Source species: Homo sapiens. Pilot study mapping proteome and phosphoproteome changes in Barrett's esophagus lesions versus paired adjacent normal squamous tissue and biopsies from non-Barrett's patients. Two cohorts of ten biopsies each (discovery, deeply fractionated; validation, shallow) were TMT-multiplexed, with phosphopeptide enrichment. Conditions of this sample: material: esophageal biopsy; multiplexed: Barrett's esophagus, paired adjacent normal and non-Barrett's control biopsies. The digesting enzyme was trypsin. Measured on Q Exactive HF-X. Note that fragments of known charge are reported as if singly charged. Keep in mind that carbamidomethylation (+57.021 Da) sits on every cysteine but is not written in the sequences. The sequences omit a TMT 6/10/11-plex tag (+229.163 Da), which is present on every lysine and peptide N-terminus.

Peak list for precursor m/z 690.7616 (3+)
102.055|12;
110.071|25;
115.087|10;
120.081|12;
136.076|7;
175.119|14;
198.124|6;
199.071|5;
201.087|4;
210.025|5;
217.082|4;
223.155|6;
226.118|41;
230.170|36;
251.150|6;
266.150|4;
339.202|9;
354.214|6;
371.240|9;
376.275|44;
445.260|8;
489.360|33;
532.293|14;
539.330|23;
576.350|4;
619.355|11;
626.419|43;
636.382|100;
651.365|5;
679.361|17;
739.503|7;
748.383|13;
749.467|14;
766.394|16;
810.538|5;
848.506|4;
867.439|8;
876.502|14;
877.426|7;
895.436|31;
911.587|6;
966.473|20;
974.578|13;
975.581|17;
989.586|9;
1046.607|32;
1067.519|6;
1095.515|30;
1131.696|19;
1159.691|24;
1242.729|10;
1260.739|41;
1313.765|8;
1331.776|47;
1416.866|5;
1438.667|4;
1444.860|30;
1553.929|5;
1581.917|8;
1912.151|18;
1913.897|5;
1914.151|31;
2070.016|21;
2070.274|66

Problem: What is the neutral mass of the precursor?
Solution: Evaluating 3 × (m/z − 1.00728) gives 2069.263 Da.

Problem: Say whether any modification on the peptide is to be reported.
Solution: None to report.

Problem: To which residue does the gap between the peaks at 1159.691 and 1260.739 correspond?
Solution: The spacing comes out at 101.048. That corresponds to threonine (T), residue mass 101.048.

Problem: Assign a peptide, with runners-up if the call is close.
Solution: CKELGITALHIK
How sure: near certain

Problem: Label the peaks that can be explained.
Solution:
* 102.055 = Imm-E
* 110.071 = Imm-H
* 230.170 = intact tag
* 376.275 = y1
* 489.360 = y2
* 626.419 = y3
* 739.503 = y4
* 810.538 = y5
* 848.506 = a3
* 876.502 = b3
* 911.587 = y6
* 989.586 = b4
* 1046.607 = b5
* 1131.696 = a6
* 1159.691 = b6
* 1242.729 = b7-H2O
* 1260.739 = b7
* 1313.765 = b8-H2O
* 1331.776 = b8
* 1416.866 = a9
* 1444.860 = b9
* 1553.929 = a10
* 1581.917 = b10
* 2070.274 = parent

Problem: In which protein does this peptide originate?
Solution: Small ribosomal subunit protein uS11 (RPS14, P62263), residues 85 to 96.

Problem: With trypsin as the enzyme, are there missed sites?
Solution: 1 altogether: after K2.

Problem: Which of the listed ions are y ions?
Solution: y1, y2, y3, y4, y5 and y6.

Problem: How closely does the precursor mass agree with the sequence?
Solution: Theoretical m/z = 690.7619, thus error = -0.5 ppm.